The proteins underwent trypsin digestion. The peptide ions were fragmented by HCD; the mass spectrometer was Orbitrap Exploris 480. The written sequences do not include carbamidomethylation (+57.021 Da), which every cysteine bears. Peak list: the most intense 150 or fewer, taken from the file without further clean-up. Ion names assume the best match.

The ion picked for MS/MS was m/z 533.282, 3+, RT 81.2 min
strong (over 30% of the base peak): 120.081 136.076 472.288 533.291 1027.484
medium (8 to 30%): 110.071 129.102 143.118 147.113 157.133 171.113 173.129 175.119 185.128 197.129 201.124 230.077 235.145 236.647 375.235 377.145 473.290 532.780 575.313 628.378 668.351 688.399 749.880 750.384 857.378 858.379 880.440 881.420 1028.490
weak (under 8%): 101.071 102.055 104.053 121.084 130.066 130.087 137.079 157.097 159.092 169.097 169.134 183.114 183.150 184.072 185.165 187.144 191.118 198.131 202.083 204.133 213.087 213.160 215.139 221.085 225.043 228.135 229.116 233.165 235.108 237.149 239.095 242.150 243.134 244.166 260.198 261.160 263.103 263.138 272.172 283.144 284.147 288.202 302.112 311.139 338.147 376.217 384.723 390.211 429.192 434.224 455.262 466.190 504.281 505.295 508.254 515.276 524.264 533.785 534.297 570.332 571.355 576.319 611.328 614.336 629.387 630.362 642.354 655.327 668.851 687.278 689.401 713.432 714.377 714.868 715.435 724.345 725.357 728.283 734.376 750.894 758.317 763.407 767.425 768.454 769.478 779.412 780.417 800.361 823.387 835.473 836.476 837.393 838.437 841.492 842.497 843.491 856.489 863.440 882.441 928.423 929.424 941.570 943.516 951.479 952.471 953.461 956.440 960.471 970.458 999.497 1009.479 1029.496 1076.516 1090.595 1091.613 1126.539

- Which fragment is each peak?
  102.055: imm(E); 110.071: imm(H); 120.081: imm(F); 121.084: imm(F) M+1; 129.102: int(GV-28); 143.118: a(2); 157.097: int(GV); 169.134: int(VP-28); 171.113: b(2); 173.129: int(SL-28); 175.119: y(1); 183.114: int(SL-18); 197.129: int(VP); 201.124: int(SL); 228.135: y(4)-17^2; 229.116: int(DI); 235.108: int(FS); 236.647: y(4)^2; 237.149: y(4)^2 M+1; 242.150: b(3); 288.202: y(2); 338.147: int(AEH); 375.235: y(3); 429.192: b(8)^2; 455.262: y(4)-17; 472.288: y(4); 473.290: y(4) M+1; 508.254: b(5); 571.355: y(5); 628.378: y(6); 629.387: y(6) M+1; 655.327: b(6); 724.345: b(7)-18; 749.880: y(14)^2; 750.384: y(14)^2 M+1; 856.489: y(8); 857.378: b(8); 858.379: b(8) M+1; 943.516: y(9); 970.458: b(9); 1009.479: b(10)-18; 1027.484: b(10); 1028.490: b(10) M+1; 1029.496: b(10) M+2; 1090.595: y(10); 1126.539: b(11)

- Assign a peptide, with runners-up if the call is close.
  VAAEHFSDIGVPSLR [very strong]
Another precursor seems to contribute: NDFLAEVTR [z=2] - 230.077: b(2); 377.145: b(3); 504.281: y(4); 575.313: y(5); 688.399: y(6)